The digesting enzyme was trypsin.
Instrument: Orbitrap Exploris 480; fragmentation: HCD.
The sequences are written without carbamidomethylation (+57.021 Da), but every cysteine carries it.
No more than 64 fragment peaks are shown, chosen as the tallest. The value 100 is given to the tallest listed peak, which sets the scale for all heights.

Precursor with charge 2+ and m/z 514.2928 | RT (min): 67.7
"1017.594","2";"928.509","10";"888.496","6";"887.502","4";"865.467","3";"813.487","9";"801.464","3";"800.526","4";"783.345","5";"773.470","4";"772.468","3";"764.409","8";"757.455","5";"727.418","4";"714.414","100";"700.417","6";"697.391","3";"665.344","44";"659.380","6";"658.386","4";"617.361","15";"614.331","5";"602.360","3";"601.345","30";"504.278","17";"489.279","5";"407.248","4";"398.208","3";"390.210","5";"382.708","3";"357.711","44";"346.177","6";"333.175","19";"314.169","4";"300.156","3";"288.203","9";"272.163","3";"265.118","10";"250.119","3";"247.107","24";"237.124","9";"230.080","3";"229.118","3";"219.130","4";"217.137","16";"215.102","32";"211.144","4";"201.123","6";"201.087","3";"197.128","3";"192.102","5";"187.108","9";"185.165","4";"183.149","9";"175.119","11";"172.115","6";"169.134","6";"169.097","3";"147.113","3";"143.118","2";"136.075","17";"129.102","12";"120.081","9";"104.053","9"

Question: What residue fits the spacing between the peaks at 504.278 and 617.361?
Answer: For a gap of 113.083, the match is leucine or isoleucine (L/I), with residue mass 113.084.

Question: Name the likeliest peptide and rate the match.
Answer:
1. VDVPLSELR: near certain

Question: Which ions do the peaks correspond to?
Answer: internal VP-CO (169.13); y1 (175.12); internal PL-CO (183.15); a2 (187.11); internal VP (197.13); internal LS (201.12); internal PL (211.14); b2 (215.10); y2 (288.20); b3 (314.17); y6(2+) (357.71); y7(2+) (407.25); y4 (504.28); y5 (617.36); y6-NH3 (697.39); y6 (714.41); y7 (813.49); y8 (928.51)
Probable co-eluting peptide: MINYKDLGLVNTR (3+), giving y3 (390.21); y4 (489.28); y5 (602.36); y6 (659.38); y7 (772.47)